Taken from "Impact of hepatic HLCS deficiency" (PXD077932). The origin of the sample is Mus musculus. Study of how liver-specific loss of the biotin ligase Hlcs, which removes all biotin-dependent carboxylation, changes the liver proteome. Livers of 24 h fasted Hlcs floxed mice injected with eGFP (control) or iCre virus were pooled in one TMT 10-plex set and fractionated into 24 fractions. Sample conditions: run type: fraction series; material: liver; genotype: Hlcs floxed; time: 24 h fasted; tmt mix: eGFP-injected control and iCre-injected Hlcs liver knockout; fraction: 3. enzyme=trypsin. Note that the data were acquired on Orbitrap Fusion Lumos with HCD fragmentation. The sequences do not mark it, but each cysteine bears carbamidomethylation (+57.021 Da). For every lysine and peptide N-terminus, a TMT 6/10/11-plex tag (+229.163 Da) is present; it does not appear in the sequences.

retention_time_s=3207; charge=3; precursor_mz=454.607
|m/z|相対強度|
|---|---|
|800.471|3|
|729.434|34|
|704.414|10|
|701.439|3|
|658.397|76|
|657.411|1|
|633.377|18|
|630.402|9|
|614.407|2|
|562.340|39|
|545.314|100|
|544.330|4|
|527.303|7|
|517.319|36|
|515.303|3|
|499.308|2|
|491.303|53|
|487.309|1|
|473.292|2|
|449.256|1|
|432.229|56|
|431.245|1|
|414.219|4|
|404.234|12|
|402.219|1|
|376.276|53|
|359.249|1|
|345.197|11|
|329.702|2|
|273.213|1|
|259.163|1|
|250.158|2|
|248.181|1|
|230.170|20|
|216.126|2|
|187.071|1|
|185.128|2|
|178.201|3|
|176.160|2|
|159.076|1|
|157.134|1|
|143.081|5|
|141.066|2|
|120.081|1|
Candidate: DSILAAADK
Certainty: 99%
PTMs: only the fixed ones
Share of listed intensity explained: 95%
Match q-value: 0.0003
Protein's organism: Mus musculus
Order not fixed by the main ion series: none
Peak identities: 143.081 internal AA, 157.134 internal LA-CO, 159.076 internal AD-CO, 185.128 internal LA, 187.071 internal AD, 230.170 tag ion, 345.197 b1, 359.249 y1-NH3, 376.276 y1, 404.234 a2, 414.219 b2-H2O, 432.229 b2, 473.292 y2-H2O, 491.303 y2, 517.319 a3, 527.303 b3-H2O, 544.330 y3-H2O, 545.314 b3, 562.340 y3, 630.402 a4, 633.377 y4, 658.397 b4, 701.439 a5, 704.414 y5, 729.434 b5, 800.471 b6